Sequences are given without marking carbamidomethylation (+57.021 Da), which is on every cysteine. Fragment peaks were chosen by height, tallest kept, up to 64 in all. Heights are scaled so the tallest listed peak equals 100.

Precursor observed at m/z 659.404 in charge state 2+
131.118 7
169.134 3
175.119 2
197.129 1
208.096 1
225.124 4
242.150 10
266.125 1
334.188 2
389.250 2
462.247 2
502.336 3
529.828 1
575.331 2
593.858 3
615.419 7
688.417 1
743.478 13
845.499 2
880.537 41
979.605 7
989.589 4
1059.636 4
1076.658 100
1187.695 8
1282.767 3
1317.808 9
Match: LQPVHQILTLR [0.99]
Modified residues: none
Formula: C60H104N18O15
Calculated mass: 1316.7929 Da
Matched intensity: 93%
Neutral mass: 1316.793 Da
Residues whose order the peaks leave open: L1-Q2, T9-L10
Peak annotations: [(169.134, "internal-PV-CO"), (175.119, "y1"), (197.129, "internal-PV"), (225.124, "b2-NH3"), (242.150, "b2"), (266.125, "internal-HQ"), (334.188, "internal-PVH"), (389.250, "y3"), (462.247, "internal-QPVH"), (502.336, "y4"), (529.828, "y9-H2O^2+"), (575.331, "b5"), (593.858, "y10-H2O^2+"), (615.419, "y5"), (688.417, "internal-PVHQIL"), (743.478, "y6"), (880.537, "y7"), (979.605, "y8"), (1059.636, "y9-NH3"), (1076.658, "y9"), (1187.695, "y10-NH3"), (1317.808, "p")]

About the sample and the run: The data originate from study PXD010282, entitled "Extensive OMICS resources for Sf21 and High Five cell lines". Organisms in this study: Spodoptera frugiperda and Trichoplusia ni. Sample details: strain: High Five; material: cells; extract: tryptic peptides, high pH reversed-phase prefractionated; method: MaxQuant Andromeda peak list, HCD FTMS. Protein cleavage by trypsin. Fragment m/z values are singly charged equivalents where a charge could be assigned, and as recorded otherwise.